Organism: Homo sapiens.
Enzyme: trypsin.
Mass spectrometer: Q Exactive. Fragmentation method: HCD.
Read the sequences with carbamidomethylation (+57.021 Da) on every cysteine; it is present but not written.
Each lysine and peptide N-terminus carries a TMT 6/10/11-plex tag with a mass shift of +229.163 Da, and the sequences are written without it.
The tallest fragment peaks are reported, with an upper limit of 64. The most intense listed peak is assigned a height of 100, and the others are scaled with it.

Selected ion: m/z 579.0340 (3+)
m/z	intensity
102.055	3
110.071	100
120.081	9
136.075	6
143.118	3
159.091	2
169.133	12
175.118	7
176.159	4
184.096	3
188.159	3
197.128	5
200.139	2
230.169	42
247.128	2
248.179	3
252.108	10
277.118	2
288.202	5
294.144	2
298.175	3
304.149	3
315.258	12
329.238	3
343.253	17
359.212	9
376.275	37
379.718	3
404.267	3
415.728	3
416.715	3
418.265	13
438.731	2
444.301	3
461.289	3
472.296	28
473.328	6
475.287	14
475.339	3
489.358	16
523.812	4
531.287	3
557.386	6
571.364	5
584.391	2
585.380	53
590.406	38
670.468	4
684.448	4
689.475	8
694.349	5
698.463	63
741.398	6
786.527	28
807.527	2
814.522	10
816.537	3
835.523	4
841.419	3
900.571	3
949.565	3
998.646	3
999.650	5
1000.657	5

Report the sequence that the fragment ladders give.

Neutral mass 1734.080 Da (precursor m/z 579.0340, 3+).

y-ion series, C-terminus onward, starting at 19.018 (water plus a proton):
y1 376.275: +357.257 = K(+229.16)
y2 489.358: +113.083 = L/I
y3 590.406: +101.048 = T
y4 689.475: +99.069 = V
y5 786.527: +97.052 = P
y6 900.571: +114.044 = N
Between the last y ion and the whole peptide (MH+): 834.52 = a stretch that the mass alone does not identify

b series, read from the N-terminus, beginning at a proton (1.007):
b1 359.212: +358.205 = E with the terminal +229.16
b2 472.296: +113.084 = L/I
b3 585.380: +113.084 = L/I
b4 698.463: +113.083 = L/I
b5 835.523: +137.060 = H
b6 949.565: +114.042 = N

The match is the peptide ELILHNPVTLK. Its calculated mass is 1734.081 Da. Caveat: nothing in these steps tells L from I.

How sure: 0.99
Annotation:
* 102.055 = imm. E
* 110.071 = imm. H
* 169.133 = int PV-CO
* 197.128 = int PV
* 230.169 = whole tag
* 252.108 = int HN
* 298.175 = int PVT
* 359.212 = b1
* 376.275 = y1
* 418.265 = b5++
* 444.301 = a2
* 472.296 = b2
* 475.287 = b6++
* 489.358 = y2
* 523.812 = b7++
* 557.386 = a3
* 585.380 = b3
* 590.406 = y3
* 670.468 = a4
* 689.475 = y4
* 698.463 = b4
* 786.527 = y5
* 807.527 = a5
* 835.523 = b5
* 900.571 = y6
* 949.565 = b6